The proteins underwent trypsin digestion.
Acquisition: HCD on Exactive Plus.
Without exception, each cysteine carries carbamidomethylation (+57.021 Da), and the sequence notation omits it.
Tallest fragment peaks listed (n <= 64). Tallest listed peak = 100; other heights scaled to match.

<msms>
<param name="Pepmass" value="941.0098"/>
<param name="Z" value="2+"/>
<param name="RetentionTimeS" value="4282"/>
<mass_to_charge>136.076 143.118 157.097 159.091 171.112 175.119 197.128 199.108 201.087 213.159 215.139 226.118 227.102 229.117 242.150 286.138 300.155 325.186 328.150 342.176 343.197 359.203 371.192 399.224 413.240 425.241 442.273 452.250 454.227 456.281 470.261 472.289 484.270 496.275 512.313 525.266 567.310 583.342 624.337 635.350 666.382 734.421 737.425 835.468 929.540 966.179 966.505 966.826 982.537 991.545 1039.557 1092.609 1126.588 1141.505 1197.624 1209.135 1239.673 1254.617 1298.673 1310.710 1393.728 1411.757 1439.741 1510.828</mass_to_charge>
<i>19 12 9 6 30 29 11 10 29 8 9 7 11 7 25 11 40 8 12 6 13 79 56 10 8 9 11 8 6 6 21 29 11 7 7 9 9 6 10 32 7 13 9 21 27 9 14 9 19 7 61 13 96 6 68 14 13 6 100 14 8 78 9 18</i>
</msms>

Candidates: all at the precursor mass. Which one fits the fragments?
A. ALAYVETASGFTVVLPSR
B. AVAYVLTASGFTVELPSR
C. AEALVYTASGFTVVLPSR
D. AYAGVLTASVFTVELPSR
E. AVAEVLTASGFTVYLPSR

AVAEVLTASGFTVYLPSR (E). Series b and y, matched ions: 4 for A, 5 for B, 6 for C, 3 for D and 18 for E.

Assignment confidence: almost certain, 99%
Ions assigned:
y1 175.119
y3 359.203
y4 472.289
y5 635.350
y6 734.421
y7 835.468
y8 982.537
y9 1039.557
y10 1126.588
y11 1197.624
y12 1298.673
y13 1411.757
y14 1510.828
b2 171.112
b3 242.150
b4 371.192
b5 470.261
b6 583.342
y3-NH3 342.176
b5-H2O 452.250
b7-H2O 666.382
b8-H2O 737.425
a2 143.118
a4 343.197
internal-LT-H2O 197.128
internal-AE 201.087
internal-VL 213.159
internal-LT 215.139
internal-EV 229.117
internal-VAE 300.155
internal-VAEV 399.224
internal-AEVL 413.240
Imm-Y 136.076